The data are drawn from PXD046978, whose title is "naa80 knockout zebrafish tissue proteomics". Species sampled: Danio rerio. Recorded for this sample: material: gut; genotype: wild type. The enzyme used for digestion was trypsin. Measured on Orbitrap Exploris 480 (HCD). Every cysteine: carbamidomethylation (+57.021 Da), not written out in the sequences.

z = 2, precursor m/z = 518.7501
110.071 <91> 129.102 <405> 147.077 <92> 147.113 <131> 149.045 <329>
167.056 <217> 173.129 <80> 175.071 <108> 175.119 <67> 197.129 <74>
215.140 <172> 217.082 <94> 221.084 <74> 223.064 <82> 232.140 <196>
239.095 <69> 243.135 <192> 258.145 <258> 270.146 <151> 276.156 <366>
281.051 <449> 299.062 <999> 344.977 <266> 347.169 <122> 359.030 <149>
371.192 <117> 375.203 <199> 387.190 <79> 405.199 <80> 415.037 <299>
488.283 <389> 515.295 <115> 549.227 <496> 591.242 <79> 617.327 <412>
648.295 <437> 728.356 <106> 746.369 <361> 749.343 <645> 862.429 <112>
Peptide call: SSLTVSDDGR, 99%
Monoisotopic mass: 1035.4833 Da; Matched intensity: 28%; Bond coverage: 7 of 9; Protein match: Prolyl endopeptidase isoform X1 (LOC101886774, A0AC58I1G7); Location: 235-244; Cleavage: one end was not made by the enzyme
Interpreted peaks:
110.071 <91> [?] 129.102 <405> [?] 147.077 <92> [a2] 147.113 <131> [?] 149.045 <329> [?]
167.056 <217> [?] 173.129 <80> [?] 175.071 <108> [b2] 175.119 <67> [y1] 197.129 <74> [?]
215.140 <172> [?] 217.082 <94> [?] 221.084 <74> [?] 223.064 <82> [?] 232.140 <196> [y2]
239.095 <69> [?] 243.135 <192> [?] 258.145 <258> [?] 270.146 <151> [b3-H2O] 276.156 <366> [?]
281.051 <449> [?] 299.062 <999> [?] 344.977 <266> [?] 347.169 <122> [y3] 359.030 <149> [?]
371.192 <117> [b4-H2O] 375.203 <199> [?] 387.190 <79> [?] 405.199 <80> [?] 415.037 <299> [?]
488.283 <389> [?] 515.295 <115> [?] 549.227 <496> [y5] 591.242 <79> [?] 617.327 <412> [?]
648.295 <437> [y6] 728.356 <106> [?] 746.369 <361> [?] 749.343 <645> [y7] 862.429 <112> [y8]